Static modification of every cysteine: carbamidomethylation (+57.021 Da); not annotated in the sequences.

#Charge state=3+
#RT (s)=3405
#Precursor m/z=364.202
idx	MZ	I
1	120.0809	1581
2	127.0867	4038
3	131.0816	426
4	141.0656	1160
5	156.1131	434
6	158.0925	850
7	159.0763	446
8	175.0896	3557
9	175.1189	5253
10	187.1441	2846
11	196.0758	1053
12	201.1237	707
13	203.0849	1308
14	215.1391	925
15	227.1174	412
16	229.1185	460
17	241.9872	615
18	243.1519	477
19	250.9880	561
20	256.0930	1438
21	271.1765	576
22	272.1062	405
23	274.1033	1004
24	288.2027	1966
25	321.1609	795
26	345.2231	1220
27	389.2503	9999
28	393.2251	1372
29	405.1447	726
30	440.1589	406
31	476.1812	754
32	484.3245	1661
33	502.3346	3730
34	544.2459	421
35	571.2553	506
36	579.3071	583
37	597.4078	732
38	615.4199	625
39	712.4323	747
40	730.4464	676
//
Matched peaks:
y1 +R: 175.1189
y2 +I: 288.2027
y3 +T: 389.2503
y4 +L: 502.3346
y5 +L: 615.4199
y6 +D: 730.4464
b2 +AM: 203.0849
b5 +GTD: 476.1812
y1-NH3: 158.0925
y2-NH3: 271.1765
y4-H2O: 484.3245
y5-H2O: 597.4078
y6-H2O: 712.4323
b6-H2O: 571.2553
a2: 175.0896
internal GT-CO: 131.0816
internal GT-H2O: 141.0656
internal GT: 159.0763
internal LT-CO: 187.1441
internal DL-CO: 201.1237
internal LT: 215.1391
internal DL: 229.1185
internal GTD-H2O: 256.0930
internal GTD: 274.1033
internal MGTD: 405.1447
Proposed peptide: AMGTDLLTIR
Match confidence: very strong, 99%
Modified residues: none
Chemical formula: C46H83N13O15S
Theoretical neutral mass: 1089.5852 Da
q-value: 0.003
Measured neutral mass: 1089.584 Da
Order not fixed by the main ion series: A1-M2, G3-T4

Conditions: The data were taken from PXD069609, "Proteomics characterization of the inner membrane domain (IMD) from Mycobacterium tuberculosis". The origin of the sample is Mycobacterium tuberculosis TBR27. Membrane fractions pelleted, SDS-PAGE short run, in-gel trypsin digestion; nanoLC on C18 column, 150 min gradient, Q Exactive DDA, HCD. Sample details: material: inner membrane domain fraction; medium: Middlebrook 7H9 with OADC. Cleaved with trypsin. Instrument for these spectra: Q Exactive.